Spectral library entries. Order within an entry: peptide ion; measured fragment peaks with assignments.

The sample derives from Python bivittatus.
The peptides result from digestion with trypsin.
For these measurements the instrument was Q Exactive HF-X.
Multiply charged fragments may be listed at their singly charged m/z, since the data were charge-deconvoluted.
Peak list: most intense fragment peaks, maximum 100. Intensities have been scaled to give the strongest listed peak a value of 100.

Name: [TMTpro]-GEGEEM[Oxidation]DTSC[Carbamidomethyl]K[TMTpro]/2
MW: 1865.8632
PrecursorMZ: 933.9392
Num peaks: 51
230.170 7
232.177 1
233.180 5
276.216 1
305.214 5 tag ion
323.205 1
362.235 3 b1
388.288 2
451.320 5 y1
463.284 1 a2
491.278 5 b2
548.298 1 b3
611.351 5 y2
649.348 1 a4
677.342 4 b4
698.382 7 y3
778.391 2 a5
799.430 13 y4
806.387 6 b5
889.424 2 b6-CH4SO
914.458 3 y5
950.441 2
997.493 4 y6-CH4SO
1004.450 10 b7-CH4SO
1061.490 1 y6
1068.446 5 b7
1105.494 1 b8-CH4SO
1126.535 3 y7-CH4SO
1169.491 1 b8
1192.529 2 b9-CH4SO
1312.599 3 y9-CH4SO
1370.561 2
1376.598 2 y9
1441.639 2 y10-CH4SO
1498.665 3
1570.698 2
1573.710 4
1623.718 4
1629.735 5
1641.734 28
1646.752 43
1687.715 2
1692.730 4
1705.733 11
1710.749 16
1716.832 7
1784.858 5
1802.871 100
1848.857 4
1851.844 2
1866.870 44 prec
Conf.: 0.99